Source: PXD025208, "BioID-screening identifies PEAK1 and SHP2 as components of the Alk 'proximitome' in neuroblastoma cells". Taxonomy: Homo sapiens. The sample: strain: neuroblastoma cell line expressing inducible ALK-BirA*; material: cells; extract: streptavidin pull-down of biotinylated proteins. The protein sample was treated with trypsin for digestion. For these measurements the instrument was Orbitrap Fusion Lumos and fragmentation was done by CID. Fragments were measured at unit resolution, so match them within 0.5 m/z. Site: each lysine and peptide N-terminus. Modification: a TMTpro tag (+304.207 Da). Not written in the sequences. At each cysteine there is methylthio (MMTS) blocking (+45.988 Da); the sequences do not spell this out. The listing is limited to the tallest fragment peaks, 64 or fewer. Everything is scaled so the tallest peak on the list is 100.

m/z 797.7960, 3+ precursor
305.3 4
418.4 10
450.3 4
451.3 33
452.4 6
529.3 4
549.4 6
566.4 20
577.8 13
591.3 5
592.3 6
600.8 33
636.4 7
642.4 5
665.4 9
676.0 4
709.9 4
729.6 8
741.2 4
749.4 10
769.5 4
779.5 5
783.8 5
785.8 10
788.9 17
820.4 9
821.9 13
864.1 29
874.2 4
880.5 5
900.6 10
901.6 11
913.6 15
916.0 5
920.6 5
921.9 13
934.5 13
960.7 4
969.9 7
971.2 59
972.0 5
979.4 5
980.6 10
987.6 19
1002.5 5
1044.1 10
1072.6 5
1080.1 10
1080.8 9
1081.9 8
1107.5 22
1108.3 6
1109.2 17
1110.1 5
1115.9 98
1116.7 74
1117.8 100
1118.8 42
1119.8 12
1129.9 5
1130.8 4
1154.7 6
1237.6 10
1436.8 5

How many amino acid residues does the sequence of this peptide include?
It has 14 residues.

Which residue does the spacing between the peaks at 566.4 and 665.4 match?
The step is 99.0; valine (V) has residue mass 99.1 and matches it.

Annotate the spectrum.
451.3: y1; 566.4: y2; 665.4: y3; 1154.7: y5; 577.8: y5²⁺; 642.4: y6²⁺; 729.6: y8²⁺; 821.9: y10²⁺; 921.9: y12²⁺; 987.6: y13²⁺; 418.4: b1; 636.4: b3; 749.4: b4; 820.4: b5; 934.5: b6; 1237.6: b9; 864.1: b11²⁺; 971.2: b13²⁺; 1080.8: y4-NH3; 452.4: y1 13C

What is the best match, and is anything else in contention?
LMSLANSSEGKVDK
Probability correct: 99%
Could also be: none in contention